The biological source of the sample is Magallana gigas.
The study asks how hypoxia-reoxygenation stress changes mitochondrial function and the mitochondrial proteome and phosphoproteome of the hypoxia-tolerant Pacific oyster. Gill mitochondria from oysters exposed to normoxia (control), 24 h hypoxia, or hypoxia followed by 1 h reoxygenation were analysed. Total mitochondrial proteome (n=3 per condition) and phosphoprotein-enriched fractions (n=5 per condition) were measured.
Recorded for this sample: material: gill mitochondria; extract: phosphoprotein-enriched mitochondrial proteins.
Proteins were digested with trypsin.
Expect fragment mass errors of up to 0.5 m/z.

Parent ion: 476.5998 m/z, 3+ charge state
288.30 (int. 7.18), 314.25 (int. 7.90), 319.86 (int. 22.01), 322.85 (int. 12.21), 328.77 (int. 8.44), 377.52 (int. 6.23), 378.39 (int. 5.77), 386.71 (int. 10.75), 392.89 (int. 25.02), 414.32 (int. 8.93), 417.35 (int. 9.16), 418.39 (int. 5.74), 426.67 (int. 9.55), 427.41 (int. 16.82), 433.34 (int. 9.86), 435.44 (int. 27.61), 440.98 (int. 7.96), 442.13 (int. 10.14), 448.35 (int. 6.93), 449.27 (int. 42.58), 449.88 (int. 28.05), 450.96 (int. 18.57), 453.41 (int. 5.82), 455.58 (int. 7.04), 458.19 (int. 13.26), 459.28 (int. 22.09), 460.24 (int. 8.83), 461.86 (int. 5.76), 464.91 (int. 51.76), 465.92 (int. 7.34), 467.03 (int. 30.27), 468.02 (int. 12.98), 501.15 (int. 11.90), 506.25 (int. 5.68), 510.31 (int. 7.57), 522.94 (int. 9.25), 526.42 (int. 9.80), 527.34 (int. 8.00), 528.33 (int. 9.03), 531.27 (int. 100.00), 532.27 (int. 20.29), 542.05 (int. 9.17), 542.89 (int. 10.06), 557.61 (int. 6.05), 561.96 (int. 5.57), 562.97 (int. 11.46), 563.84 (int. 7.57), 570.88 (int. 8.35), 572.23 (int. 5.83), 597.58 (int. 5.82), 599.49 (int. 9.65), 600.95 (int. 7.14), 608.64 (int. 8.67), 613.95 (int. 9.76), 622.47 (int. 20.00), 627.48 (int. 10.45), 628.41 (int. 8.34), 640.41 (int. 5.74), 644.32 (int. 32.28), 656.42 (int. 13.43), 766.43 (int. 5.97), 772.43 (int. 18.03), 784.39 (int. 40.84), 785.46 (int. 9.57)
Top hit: IAELTQQINELR
Match probability: 0.99
Mods: none
Theoretical neutral mass: 1426.7780 Da
Mass error: -0.3 ppm
Cleavages seen: 9 of 11
Neutral mass: 1426.778 Da
Fragment ions:
288.30 (int. 7.18) [y2], 314.25 (int. 7.90) [b3], 319.86 (int. 22.01) [?], 322.85 (int. 12.21) [y5^2], 328.77 (int. 8.44) [b6^2], 377.52 (int. 6.23) [?], 378.39 (int. 5.77) [?], 386.71 (int. 10.75) [y6^2], 392.89 (int. 25.02) [b7^2], 414.32 (int. 8.93) [?], 417.35 (int. 9.16) [y3], 418.39 (int. 5.74) [?], 426.67 (int. 9.55) [?], 427.41 (int. 16.82) [?], 433.34 (int. 9.86) [?], 435.44 (int. 27.61) [?], 440.98 (int. 7.96) [?], 442.13 (int. 10.14) [?], 448.35 (int. 6.93) [?], 449.27 (int. 42.58) [b8^2], 449.88 (int. 28.05) [?], 450.96 (int. 18.57) [?], 453.41 (int. 5.82) [?], 455.58 (int. 7.04) [?], 458.19 (int. 13.26) [?], 459.28 (int. 22.09) [?], 460.24 (int. 8.83) [?], 461.86 (int. 5.76) [?], 464.91 (int. 51.76) [?], 465.92 (int. 7.34) [?], 467.03 (int. 30.27) [?], 468.02 (int. 12.98) [?], 501.15 (int. 11.90) [?], 506.25 (int. 5.68) [b9^2], 510.31 (int. 7.57) [b5-18], 522.94 (int. 9.25) [?], 526.42 (int. 9.80) [?], 527.34 (int. 8.00) [?], 528.33 (int. 9.03) [b5], 531.27 (int. 100.00) [y4], 532.27 (int. 20.29) [y4+i], 542.05 (int. 9.17) [?], 542.89 (int. 10.06) [?], 557.61 (int. 6.05) [?], 561.96 (int. 5.57) [?], 562.97 (int. 11.46) [?], 563.84 (int. 7.57) [?], 570.88 (int. 8.35) [b10^2], 572.23 (int. 5.83) [?], 597.58 (int. 5.82) [?], 599.49 (int. 9.65) [?], 600.95 (int. 7.14) [?], 608.64 (int. 8.67) [?], 613.95 (int. 9.76) [?], 622.47 (int. 20.00) [y10^2], 627.48 (int. 10.45) [b11^2], 628.41 (int. 8.34) [?], 640.41 (int. 5.74) [?], 644.32 (int. 32.28) [y5], 656.42 (int. 13.43) [b6], 766.43 (int. 5.97) [b7-18], 772.43 (int. 18.03) [y6], 784.39 (int. 40.84) [b7], 785.46 (int. 9.57) [b7+i]